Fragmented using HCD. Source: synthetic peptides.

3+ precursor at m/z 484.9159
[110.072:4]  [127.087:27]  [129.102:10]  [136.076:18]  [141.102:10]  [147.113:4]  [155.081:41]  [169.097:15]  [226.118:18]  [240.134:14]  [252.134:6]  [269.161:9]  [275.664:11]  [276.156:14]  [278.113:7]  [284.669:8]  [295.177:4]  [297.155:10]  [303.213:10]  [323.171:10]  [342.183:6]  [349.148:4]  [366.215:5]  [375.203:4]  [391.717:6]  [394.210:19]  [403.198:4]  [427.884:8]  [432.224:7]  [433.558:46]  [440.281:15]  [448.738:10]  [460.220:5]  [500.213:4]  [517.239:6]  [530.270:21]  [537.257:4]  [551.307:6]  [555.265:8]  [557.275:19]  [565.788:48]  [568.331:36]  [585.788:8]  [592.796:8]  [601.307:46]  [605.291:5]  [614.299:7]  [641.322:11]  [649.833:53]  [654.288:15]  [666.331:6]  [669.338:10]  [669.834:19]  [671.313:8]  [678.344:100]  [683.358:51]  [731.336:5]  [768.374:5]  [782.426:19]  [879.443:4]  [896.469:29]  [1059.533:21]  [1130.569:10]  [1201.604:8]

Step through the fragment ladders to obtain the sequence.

Precursor m/z = 484.9159, charge = 3+, neutral mass = 1451.726 Da.

y ions: C-terminus first, starting mass water plus a proton (19.018):
y1 147.113: +128.095 = K
y2 303.213: +156.100 = R
y4 568.331: +265.118 = maybe H + Q; order not shown
y5 683.358: +115.027 = D
y6 782.426: +99.068 = V
y7 896.469: +114.043 = N
y8 1059.533: +163.064 = Y
y9 1130.569: +71.036 = A
y10 1201.604: +71.035 = A
MH+ exceeds the last y ion by 251.13, corresponding to a gap (residues unknown)

In the b series, reading runs from the N-terminus and begins at a proton (1.007):
b2 155.081: +154.074 = maybe G + P; order not shown
b3 252.134: +97.053 = P
b4 323.171: +71.037 = A
b5 394.210: +71.039 = A
b6 557.275: +163.065 = Y
b7 671.313: +114.038 = N

What the steps support is {154.074}PAAYNVD{265.118}RK; they leave the rest open.

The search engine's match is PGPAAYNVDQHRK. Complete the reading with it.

Gap 154.074 -> PG (154.074)
Gap 265.118 -> QH (265.117)
Peptide mass: 1451.727 Da (calculated).

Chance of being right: 99%
Assignments: 110.072 -> imm. H, 127.087 -> a2, 129.102 -> y1-H2O, 136.076 -> imm. Y, 141.102 -> internal-PA-CO, 147.113 -> y1, 155.081 -> b2, 169.097 -> internal-PA, 226.118 -> internal-GPA, 240.134 -> internal-PAA, 252.134 -> b3, 276.156 -> y4-NH3 2+, 278.113 -> internal-YN, 284.669 -> y4 2+, 295.177 -> a4, 297.155 -> internal-GPAA, 303.213 -> y2, 323.171 -> b4, 342.183 -> y5 2+, 349.148 -> internal-AYN, 366.215 -> a5, 391.717 -> y6 2+, 394.210 -> b5, 403.198 -> internal-PAAY, 433.558 -> y11 3+, 448.738 -> y7 2+, 517.239 -> internal-PAAYN, 530.270 -> y8 2+, 551.307 -> y4-NH3, 557.275 -> b6, 565.788 -> y9 2+, 568.331 -> y4, 592.796 -> y10-NH3 2+, 601.307 -> y10 2+, 641.322 -> y11-NH3 2+, 649.833 -> y11 2+, 654.288 -> b7-NH3, 666.331 -> y5-NH3, 669.338 -> y12-H2O 2+, 669.834 -> y12-NH3 2+, 671.313 -> b7, 678.344 -> y12 2+, 683.358 -> y5, 782.426 -> y6, 879.443 -> y7-NH3, 896.469 -> y7, 1059.533 -> y8, 1130.569 -> y9, 1201.604 -> y10